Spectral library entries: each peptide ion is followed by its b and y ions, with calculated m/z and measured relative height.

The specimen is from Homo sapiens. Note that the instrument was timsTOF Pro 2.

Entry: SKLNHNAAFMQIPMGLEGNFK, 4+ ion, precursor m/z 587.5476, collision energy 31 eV
[465.246 22.8] <y(4)>
[492.257 100.0] <b(9)++>
[557.777 59.4] <b(10)++>
[580.320 35.6] <b(5)>
[594.288 25.7] <y(5)>
[621.806 13.9] <b(11)++>
[678.348 53.5] <b(12)++>
[707.372 22.8] <y(6)>
[764.394 35.6] <y(7)>
[765.400 21.8] <b(7)>
[836.437 20.8] <b(8)>
[895.434 28.7] <y(8)>
[992.487 33.7] <y(9)>
[1114.546 39.6] <b(10)>
[1242.605 50.5] <b(11)>

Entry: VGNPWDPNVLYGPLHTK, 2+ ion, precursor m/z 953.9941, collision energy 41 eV
[271.140 34.4] <b(3)>
[368.193 28.4] <b(4)>
[554.272 18.2] <b(5)>
[595.356 20.9] <y(5)>
[652.378 34.4] <y(6)>
[669.299 86.5] <b(6)>
[815.441 85.2] <y(7)>
[928.525 28.4] <y(8)>
[979.463 9.5] <b(9)>
[1027.594 16.9] <y(9)>
[1092.547 42.6] <b(10)>
[1141.636 8.1] <y(10)>
[1238.689 100.0] <y(11)>
[1255.611 32.4] <b(11)>
[1353.716 28.4] <y(12)>
[1522.769 16.2] <b(14)>
[1539.795 18.2] <y(13)>
[1636.848 29.7] <y(14)>

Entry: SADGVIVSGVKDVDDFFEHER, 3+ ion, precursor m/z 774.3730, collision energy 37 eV
[274.103 23.0] <b(3)>
[285.635 23.5] <y(4)++>
[304.162 27.5] <y(2)>
[331.125 47.9] <b(4)>
[359.169 39.8] <y(5)++>
[430.193 100.0] <b(5)>
[432.704 29.6] <y(6)++>
[441.220 36.7] <y(3)>
[490.217 38.8] <y(7)++>
[543.277 33.2] <b(6)>
[547.731 26.0] <y(8)++>
[564.798 46.9] <b(12)++>
[570.263 84.2] <y(4)>
[597.265 34.7] <y(9)++>
[642.346 33.7] <b(7)>
[654.778 34.7] <y(10)++>
[717.331 43.4] <y(5)>
[718.826 36.7] <y(11)++>
[729.360 10.7] <b(15)++>
[729.378 15.3] <b(8)>
[768.360 25.0] <y(12)++>
[796.871 43.4] <y(13)++>
[840.387 76.0] <y(14)++>
[864.400 6.1] <y(6)>
[889.921 32.6] <y(15)++>
[946.463 84.7] <y(16)++>
[979.427 19.9] <y(7)>
[995.997 5.1] <y(17)++>
[1024.508 87.3] <y(18)++>
[1074.000 54.6] <b(20)++>
[1082.021 30.6] <y(19)++>
[1094.454 27.5] <y(8)>
[1128.589 52.5] <b(12)>
[1193.522 23.5] <y(9)>
[1308.549 18.9] <y(10)>
[1436.644 21.4] <y(11)>
[1457.712 5.6] <b(15)>
[1592.734 24.5] <y(13)>
[1679.766 12.8] <y(14)>

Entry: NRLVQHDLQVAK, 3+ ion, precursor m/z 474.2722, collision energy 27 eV
[317.218 25.8] <y(3)>
[374.714 38.7] <b(6)++>
[384.235 30.1] <b(3)>
[405.727 20.4] <y(7)++>
[432.228 47.9] <b(7)++>
[445.277 30.1] <y(4)>
[483.304 100.0] <b(4)>
[488.770 90.9] <b(8)++>
[519.291 20.4] <y(9)++>
[552.799 66.7] <b(9)++>
[558.361 41.4] <y(5)>
[602.333 16.7] <b(10)++>
[611.362 53.2] <b(5)>
[673.388 57.5] <y(6)>
[748.421 6.5] <b(6)>
[810.447 5.9] <y(7)>
[863.448 23.7] <b(7)>
[976.532 29.0] <b(8)>
[1104.591 26.3] <b(9)>

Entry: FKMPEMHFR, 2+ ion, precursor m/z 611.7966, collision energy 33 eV
[276.171 90.5] <b(2)>
[322.187 15.9] <y(2)>
[407.211 100.0] <b(3)>
[590.287 65.1] <y(4)>
[719.329 52.4] <y(5)>
[816.382 79.3] <y(6)>
[947.423 63.5] <y(7)>

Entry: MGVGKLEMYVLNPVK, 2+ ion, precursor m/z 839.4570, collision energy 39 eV
[246.181 63.6] <y(2)>
[288.138 49.1] <b(3)>
[343.234 57.6] <y(3)>
[345.159 50.0] <b(4)>
[457.277 100.0] <y(4)>
[473.254 60.2] <b(5)>
[570.361 72.0] <y(5)>
[586.338 69.5] <b(6)>
[669.429 40.7] <y(6)>
[715.381 71.2] <b(7)>
[832.493 39.0] <y(7)>
[846.421 51.7] <b(8)>
[963.533 30.5] <y(8)>
[1092.576 20.3] <y(9)>
[1108.553 18.6] <b(10)>
[1205.660 71.2] <y(10)>
[1221.637 49.1] <b(11)>
[1335.680 62.7] <b(12)>
[1390.776 28.0] <y(12)>

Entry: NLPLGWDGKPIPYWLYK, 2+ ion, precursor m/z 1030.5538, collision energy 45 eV
[310.176 37.5] <y(2)>
[325.187 90.6] <b(3)>
[423.260 57.8] <y(3)>
[438.271 35.9] <b(4)>
[495.293 15.6] <b(5)>
[609.340 20.3] <y(4)>
[681.372 100.0] <b(6)>
[796.399 43.8] <b(7)>
[869.456 93.8] <y(6)>
[981.515 68.8] <b(9)>
[982.540 39.1] <y(7)>
[1079.592 82.8] <y(8)>
[1191.652 84.4] <b(11)>
[1264.709 15.6] <y(10)>
[1379.736 34.4] <y(11)>

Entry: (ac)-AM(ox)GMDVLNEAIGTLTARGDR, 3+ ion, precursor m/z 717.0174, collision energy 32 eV
[445.246 32.9] <y(8)++>
[473.757 11.1] <y(9)++>
[850.950 22.2] <y(16)++>
[889.485 33.3] <y(8)>
[946.506 25.1] <y(9)>
[1018.499 19.3] <y(19)++>
[1019.417 28.5] <b(9)>
[1059.591 28.0] <y(10)>
[1090.454 100.0] <b(10)>
[1203.538 19.8] <b(11)>